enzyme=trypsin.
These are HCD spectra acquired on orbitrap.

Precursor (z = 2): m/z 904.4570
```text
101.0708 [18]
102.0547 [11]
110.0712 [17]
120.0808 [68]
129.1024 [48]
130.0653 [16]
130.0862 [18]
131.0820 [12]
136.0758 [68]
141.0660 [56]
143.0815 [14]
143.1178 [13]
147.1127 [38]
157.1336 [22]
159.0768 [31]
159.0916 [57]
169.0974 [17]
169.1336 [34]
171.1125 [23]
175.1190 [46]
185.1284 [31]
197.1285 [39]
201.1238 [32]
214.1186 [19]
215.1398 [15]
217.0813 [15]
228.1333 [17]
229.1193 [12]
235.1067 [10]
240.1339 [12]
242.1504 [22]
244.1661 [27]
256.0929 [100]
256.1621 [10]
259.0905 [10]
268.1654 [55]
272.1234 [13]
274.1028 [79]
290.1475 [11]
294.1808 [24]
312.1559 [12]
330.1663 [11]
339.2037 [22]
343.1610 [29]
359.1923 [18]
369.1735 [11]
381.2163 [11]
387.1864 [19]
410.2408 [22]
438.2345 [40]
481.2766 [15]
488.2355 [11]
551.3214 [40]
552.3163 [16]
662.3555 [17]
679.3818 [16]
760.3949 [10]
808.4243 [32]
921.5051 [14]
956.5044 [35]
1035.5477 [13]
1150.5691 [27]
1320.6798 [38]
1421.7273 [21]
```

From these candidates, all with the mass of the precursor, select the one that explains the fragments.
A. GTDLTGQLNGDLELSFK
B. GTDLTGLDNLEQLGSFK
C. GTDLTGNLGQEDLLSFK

Select B (GTDLTGLDNLEQLGSFK).

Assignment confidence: 99%
Explained peaks: imm(Q) = 101.0708, imm(E) = 102.0547, imm(F) = 120.0808, y1-H2O = 129.1024, y1-NH3 = 130.0862, a2 = 131.0820, b2-H2O = 141.0660, internal-GL-CO = 143.1178, y1 = 147.1127, b2 = 159.0768, internal-GL = 171.1125, internal-LT-H2O = 197.1285, internal-DL-CO = 201.1238, internal-LT = 215.1398, internal-TD = 217.0813, internal-NL = 228.1333, internal-DL = 229.1193, internal-SF = 235.1067, internal-QL = 242.1504, b3-H2O = 256.0929, b3 = 274.1028, y2 = 294.1808, internal-TDL-H2O = 312.1559, internal-TDL = 330.1663, internal-LDN = 343.1610, a4 = 359.1923, b4-H2O = 369.1735, y3 = 381.2163, b4 = 387.1864, y4 = 438.2345, b5 = 488.2355, y5 = 551.3214, y6-NH3 = 662.3555, y6 = 679.3818, y7 = 808.4243, y8 = 921.5051, y9 = 1035.5477, y10 = 1150.5691, y12 = 1320.6798, y13 = 1421.7273